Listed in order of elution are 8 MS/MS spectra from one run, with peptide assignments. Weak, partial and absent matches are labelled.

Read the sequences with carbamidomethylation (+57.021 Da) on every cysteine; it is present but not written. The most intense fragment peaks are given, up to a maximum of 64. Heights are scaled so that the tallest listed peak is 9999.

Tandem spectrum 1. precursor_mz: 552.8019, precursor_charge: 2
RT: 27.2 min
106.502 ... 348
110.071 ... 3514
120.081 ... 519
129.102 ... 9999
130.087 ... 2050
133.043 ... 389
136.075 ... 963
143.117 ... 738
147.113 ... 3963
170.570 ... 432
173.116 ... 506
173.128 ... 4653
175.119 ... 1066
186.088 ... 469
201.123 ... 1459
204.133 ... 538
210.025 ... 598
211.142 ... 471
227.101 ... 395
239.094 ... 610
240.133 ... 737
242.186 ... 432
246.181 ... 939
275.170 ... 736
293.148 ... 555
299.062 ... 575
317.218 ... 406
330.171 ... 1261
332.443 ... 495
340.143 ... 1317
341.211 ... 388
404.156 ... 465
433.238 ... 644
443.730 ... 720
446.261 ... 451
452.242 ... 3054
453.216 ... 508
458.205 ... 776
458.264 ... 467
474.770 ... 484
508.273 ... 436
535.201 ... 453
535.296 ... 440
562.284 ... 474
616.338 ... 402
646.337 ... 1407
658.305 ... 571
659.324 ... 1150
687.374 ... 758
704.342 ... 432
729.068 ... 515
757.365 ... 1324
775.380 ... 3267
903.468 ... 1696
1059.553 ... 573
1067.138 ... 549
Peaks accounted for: 147.113 [y1] | 246.181 [y2] | 317.218 [y3] | 446.261 [y4] | 646.337 [y6] | 775.380 [y7] | 903.468 [y8] | 452.242 [y8(2+)] | 201.123 [b2] | 458.264 [b4] | 129.102 [y1-18] | 130.087 [y1-17] | 757.365 [y7-18] | 443.730 [y8-17(2+)] | 173.128 [a2] | 242.186 [internal LK]
Leading candidate: SLKEAEEAVK via the M+1 peak (99%)
Intensity explained: 57%; Cleavages seen: 7 of 9; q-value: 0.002

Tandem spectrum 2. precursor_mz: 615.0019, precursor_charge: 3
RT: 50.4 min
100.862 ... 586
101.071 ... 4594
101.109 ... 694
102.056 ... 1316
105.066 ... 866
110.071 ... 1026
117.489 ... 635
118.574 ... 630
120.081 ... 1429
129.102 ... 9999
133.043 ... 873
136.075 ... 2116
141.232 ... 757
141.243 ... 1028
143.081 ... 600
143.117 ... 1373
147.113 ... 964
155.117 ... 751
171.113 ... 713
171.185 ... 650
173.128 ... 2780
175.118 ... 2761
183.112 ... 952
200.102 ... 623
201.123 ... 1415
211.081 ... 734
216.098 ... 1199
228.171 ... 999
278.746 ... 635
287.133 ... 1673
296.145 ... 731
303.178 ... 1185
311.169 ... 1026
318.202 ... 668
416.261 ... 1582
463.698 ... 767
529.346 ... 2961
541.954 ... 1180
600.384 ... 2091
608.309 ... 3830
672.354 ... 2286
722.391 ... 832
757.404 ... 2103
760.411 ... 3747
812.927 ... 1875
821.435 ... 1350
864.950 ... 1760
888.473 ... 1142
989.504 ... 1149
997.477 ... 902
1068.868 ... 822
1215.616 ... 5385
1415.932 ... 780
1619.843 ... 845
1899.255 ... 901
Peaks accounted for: 175.118 [y1] | 303.178 [y2] | 416.261 [y3] | 529.346 [y4] | 600.384 [y5] | 760.411 [y6] | 888.473 [y7] | 989.504 [y8] | 1215.616 [y10] | 608.309 [y10(2+)] | 672.354 [y11(2+)] | 757.404 [y13(2+)] | 821.435 [y14(2+)] | 864.950 [y15(2+)] | 201.123 [b2] | 812.927 [y14-17(2+)] | 183.112 [b2-18] | 311.169 [b3-18] | 173.128 [a2] | 143.117 [internal AV-28] | 171.113 [internal AV] | 200.102 [internal QA] | 216.098 [internal SQ] | 228.171 [internal VK] | 287.133 [internal SQA] | 101.071 [imm(Q)] | 102.056 [imm(E)] | 133.043 [imm(C(cam))]
Leading candidate: LSQAVKPETQCALIQR via the M+1 peak (99%)
Intensity explained: 63%; Cleavages seen: 13 of 15; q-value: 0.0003; Protein: Uncharacterized protein (Mp_5g13180, A0AAF6BHV4)

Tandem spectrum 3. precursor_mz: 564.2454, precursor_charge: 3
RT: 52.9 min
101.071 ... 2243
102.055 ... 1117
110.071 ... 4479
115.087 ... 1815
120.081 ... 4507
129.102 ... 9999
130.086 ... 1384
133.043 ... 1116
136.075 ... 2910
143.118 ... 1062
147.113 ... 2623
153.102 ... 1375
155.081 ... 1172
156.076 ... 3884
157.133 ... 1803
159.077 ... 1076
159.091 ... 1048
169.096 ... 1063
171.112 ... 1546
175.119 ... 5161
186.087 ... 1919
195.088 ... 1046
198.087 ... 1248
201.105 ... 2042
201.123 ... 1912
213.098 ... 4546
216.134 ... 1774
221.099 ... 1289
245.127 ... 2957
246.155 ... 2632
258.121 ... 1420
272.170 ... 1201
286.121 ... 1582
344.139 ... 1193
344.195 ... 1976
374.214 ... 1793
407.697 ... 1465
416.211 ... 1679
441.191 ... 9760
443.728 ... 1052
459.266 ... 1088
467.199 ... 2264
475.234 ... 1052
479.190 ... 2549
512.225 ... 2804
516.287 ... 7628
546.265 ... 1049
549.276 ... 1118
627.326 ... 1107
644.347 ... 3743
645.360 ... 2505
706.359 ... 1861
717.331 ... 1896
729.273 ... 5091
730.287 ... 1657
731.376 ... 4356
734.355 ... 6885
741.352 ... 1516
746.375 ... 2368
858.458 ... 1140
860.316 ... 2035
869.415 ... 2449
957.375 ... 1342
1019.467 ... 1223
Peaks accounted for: 156.076 [y1] | 213.098 [y2] | 344.139 [y3] | 441.191 [y4] | 221.099 [y4(2+)] | 512.225 [y5] | 729.273 [y7] | 860.316 [y8] | 957.375 [y9] | 479.190 [y9(2+)] | 186.087 [b2] | 467.199 [b5] | 734.355 [b8] | 416.211 [b9(2+)] | 1019.467 [b11] | 195.088 [y2-18] | 717.331 [b8-17] | 407.697 [b9-17(2+)] | 245.127 [a3] | 706.359 [a8] | 286.121 [internal PMG] | 110.071 [imm(H)] | 133.043 [imm(C(cam))]
Leading candidate: ANSGHPGLPMGCAPMGH (99%)
Intensity explained: 41%; Cleavages seen: 11 of 16; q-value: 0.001; Protein: transketolase (AXG93_3340s1130, A0A176VV86)

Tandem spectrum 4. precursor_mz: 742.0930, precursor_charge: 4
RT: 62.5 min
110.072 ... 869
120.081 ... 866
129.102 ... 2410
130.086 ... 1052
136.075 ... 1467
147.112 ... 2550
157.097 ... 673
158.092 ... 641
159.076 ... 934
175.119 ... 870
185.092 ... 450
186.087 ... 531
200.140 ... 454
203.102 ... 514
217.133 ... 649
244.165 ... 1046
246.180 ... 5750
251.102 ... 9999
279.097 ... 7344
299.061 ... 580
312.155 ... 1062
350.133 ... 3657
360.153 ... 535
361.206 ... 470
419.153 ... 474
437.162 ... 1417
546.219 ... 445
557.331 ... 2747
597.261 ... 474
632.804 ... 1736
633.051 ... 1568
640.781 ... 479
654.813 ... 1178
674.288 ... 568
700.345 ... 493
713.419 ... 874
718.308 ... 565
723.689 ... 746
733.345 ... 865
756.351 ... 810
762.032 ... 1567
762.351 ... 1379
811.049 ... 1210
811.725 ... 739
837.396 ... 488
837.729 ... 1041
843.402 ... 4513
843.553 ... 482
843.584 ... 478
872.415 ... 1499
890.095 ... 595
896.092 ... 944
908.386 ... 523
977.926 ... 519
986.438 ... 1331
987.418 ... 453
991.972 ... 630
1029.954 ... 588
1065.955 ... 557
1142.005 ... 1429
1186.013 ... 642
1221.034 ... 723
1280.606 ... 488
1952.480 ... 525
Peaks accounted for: 147.112 [y1] | 246.180 [y2] | 361.206 [y3] | 557.331 [y5] | 713.419 [y7] | 723.689 [y23(3+)] | 762.032 [y24(3+)] | 811.049 [y25(3+)] | 843.402 [y26(3+)] | 872.415 [y27(3+)] | 896.092 [y28(3+)] | 279.097 [b2] | 350.133 [b3] | 437.162 [b4] | 129.102 [y1-18] | 130.086 [y1-17] | 419.153 [b4-18] | 251.102 [a2] | 157.097 [internal GV] | 159.076 [internal AS] | 185.092 [internal SP] | 312.155 [internal PVD] | 360.153 [internal PFD] | 546.219 [internal PFDAD] | 110.072 [imm(H)] | 120.081 [imm(F)] | 136.075 [imm(Y)]
Leading candidate: DYASPFDADGHGSHTAATAAGNHGVPVDVK via the M+1 peak (85%) / anything else (15%)
Intensity explained: 67%; Cleavages seen: 11 of 29; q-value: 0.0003; Protein: Subtilisin-like protease SBT2.5 (AXG93_4542s1220, A0A176W233)

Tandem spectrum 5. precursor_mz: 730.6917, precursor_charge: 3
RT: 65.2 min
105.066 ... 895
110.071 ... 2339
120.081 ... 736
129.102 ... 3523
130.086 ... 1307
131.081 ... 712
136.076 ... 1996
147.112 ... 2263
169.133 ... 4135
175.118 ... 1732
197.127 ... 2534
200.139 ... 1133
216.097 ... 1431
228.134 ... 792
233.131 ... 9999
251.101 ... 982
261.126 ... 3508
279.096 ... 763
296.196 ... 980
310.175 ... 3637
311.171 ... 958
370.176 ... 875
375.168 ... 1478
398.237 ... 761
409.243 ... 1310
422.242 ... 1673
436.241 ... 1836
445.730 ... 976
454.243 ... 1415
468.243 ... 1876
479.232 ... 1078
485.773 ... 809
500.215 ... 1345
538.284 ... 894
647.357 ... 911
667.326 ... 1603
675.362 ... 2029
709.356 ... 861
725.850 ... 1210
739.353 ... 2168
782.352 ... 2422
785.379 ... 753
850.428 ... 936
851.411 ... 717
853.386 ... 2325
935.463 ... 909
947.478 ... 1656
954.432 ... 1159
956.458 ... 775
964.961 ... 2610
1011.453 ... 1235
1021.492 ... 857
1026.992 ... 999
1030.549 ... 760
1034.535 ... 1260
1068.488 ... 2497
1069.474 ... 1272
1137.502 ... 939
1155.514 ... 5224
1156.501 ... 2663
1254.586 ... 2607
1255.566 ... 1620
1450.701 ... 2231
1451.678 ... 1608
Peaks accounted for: 147.112 [y1] | 310.175 [y2] | 409.243 [y3] | 538.284 [y4] | 667.326 [y5] | 782.352 [y6] | 853.386 [y7] | 954.432 [y8] | 1011.453 [y9] | 1068.488 [y10] | 1155.514 [y11] | 1254.586 [y12] | 1450.701 [y14] | 725.850 [y14(2+)] | 851.411 [y16(2+)] | 964.961 [y18(2+)] | 1021.492 [y19(2+)] | 261.126 [b2] | 375.168 [b3] | 739.353 [b6] | 370.176 [b6(2+)] | 935.463 [b8] | 468.243 [b8(2+)] | 1034.535 [b9] | 129.102 [y1-18] | 130.086 [y1-17] | 1137.502 [y11-18] | 785.379 [y15-18(2+)] | 956.458 [y18-17(2+)] | 197.127 [b2-64] | 311.171 [b3-64] | 233.131 [a2] | 200.139 [internal LN-28] | 216.097 [internal GGT] | 228.134 [internal LN] | 296.196 [internal PVV] | 479.232 [internal NLNH] | 110.071 [imm(H)] | 136.076 [imm(Y)]
Leading candidate: M[Oxidation]LNLNHPVVSGGTADEEVYK via the M+1 peak (99%)
Intensity explained: 69%; Cleavages seen: 17 of 19; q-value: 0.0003

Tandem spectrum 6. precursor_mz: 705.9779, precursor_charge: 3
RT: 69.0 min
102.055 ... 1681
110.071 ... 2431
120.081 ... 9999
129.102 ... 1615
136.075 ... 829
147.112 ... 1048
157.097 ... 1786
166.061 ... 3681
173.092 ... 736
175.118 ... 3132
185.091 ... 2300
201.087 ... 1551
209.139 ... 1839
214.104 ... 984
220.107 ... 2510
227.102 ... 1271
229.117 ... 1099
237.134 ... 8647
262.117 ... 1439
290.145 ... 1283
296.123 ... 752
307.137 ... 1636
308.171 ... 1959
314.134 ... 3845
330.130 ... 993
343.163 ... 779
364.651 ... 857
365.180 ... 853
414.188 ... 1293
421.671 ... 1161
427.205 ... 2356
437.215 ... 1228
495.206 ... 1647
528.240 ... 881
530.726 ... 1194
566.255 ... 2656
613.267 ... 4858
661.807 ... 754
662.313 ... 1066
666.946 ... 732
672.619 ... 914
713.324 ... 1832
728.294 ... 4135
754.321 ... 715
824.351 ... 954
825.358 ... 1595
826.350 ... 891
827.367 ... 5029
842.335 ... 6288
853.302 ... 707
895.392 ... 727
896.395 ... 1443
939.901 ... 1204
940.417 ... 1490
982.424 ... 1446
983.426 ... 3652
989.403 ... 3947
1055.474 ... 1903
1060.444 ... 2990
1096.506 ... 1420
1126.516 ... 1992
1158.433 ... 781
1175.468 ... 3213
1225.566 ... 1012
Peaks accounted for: 175.118 [y1] | 290.145 [y2] | 427.205 [y3] | 214.104 [y3(2+)] | 613.267 [y5] | 307.137 [y5(2+)] | 728.294 [y6] | 364.651 [y6(2+)] | 842.335 [y7] | 421.671 [y7(2+)] | 989.403 [y8] | 495.206 [y8(2+)] | 1060.444 [y9] | 530.726 [y9(2+)] | 1175.468 [y10] | 939.901 [y16(2+)] | 672.619 [y17(3+)] | 237.134 [b2] | 308.171 [b3] | 437.215 [b4] | 566.255 [b5] | 713.324 [b6] | 827.367 [b7] | 414.188 [b7(2+)] | 1055.474 [b9] | 528.240 [b9(2+)] | 1126.516 [b10] | 1158.433 [y10-17] | 209.139 [a2] | 173.092 [internal AE-28] | 201.087 [internal AE] | 229.117 [internal LD] | 262.117 [internal FN] | 330.130 [internal AEE] | 343.163 [internal NLD] | 102.055 [imm(E)] | 110.071 [imm(H)] | 120.081 [imm(F)]
Leading candidate: VHAEEFNLDAFNN[Deamidated]GEHDR via the M+1 peak (90%)
Intensity explained: 70%; Cleavages seen: 16 of 17; Protein: Alpha-1,4 glucan phosphorylase (AXG93_4145s1050, A0A176WM91)

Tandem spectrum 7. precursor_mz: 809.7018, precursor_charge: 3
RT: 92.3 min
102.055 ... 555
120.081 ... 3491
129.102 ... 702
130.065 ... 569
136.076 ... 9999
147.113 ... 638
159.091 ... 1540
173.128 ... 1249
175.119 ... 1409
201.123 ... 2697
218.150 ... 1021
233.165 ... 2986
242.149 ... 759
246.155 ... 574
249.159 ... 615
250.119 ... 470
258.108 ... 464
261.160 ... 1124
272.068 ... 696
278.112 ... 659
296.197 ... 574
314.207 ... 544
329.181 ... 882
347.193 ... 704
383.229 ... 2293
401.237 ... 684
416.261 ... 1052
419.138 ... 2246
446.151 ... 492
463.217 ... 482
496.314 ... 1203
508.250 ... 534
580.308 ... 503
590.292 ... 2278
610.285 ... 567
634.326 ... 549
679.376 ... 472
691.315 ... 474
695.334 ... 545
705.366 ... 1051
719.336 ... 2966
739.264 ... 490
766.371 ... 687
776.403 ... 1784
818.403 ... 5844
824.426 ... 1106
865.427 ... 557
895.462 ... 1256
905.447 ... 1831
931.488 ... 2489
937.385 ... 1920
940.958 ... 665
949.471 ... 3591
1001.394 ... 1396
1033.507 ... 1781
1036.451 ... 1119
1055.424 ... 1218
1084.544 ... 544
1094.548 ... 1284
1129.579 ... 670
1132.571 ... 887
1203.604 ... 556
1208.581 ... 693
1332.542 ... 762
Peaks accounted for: 147.113 [y1] | 218.150 [y2] | 347.193 [y3] | 590.292 [y5] | 719.336 [y6] | 818.403 [y7] | 931.488 [y8] | 1094.548 [y9] | 1208.581 [y10] | 261.160 [b2] | 463.217 [b4] | 610.285 [b5] | 1055.424 [b9] | 1332.542 [b11] | 129.102 [y1-18] | 201.123 [y2-17] | 329.181 [y3-18] | 233.165 [a2] | 250.119 [internal YN-28] | 278.112 [internal YN] | 446.151 [internal SEND] | 102.055 [imm(E)] | 120.081 [imm(F)] | 136.076 [imm(Y)] | 159.091 [imm(W)]
Leading candidate: FISDFSENDYNYIVEGWEAK via the M+1 peak (99%)
Intensity explained: 54%; Cleavages seen: 13 of 19; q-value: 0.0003

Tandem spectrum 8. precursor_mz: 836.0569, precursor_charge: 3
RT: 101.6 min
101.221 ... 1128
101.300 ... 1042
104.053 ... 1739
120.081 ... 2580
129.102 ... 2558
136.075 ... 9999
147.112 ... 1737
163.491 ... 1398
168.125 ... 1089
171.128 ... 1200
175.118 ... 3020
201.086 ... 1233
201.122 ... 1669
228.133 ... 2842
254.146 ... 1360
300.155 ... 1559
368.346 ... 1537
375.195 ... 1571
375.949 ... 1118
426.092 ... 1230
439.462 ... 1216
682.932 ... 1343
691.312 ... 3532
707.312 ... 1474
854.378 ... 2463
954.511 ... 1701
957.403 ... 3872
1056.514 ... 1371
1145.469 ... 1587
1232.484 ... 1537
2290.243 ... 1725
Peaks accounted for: 175.118 [y1] | 375.195 [y3] | 707.312 [y6] | 957.403 [y8] | 1145.469 [y10] | 1232.484 [y11] | 201.086 [b2] | 300.155 [b3] | 954.511 [b9] | 228.133 [internal VQ] | 104.053 [imm(M)] | 136.075 [imm(Y)]
Leading candidate: EAVQWGLVAGVYSGMSYGM[Oxidation]QEAR via the M+1 peak (50%) / EAVQWGLVAGVYSGM[Oxidation]SYGMQEAR via the M+1 peak (40%)
Protein: Uncharacterized protein (AXG93_2587s1170, A0A176WSZ5)

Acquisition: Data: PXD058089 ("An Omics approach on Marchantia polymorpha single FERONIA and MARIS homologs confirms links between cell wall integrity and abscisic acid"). Biological source: Marchantia polymorpha. Conditions of this sample: run type: fraction series; material: thallus with rhizoids; pooled conditions: Tak-1, Tak-2, Mpfer-1, Mpmri-1; extract: strong cation exchange fractionation; fraction: SCX fraction 8. Enzyme used for proteolysis: trypsin. Peptides were fragmented with HCD and the spectra were recorded on Q Exactive Plus.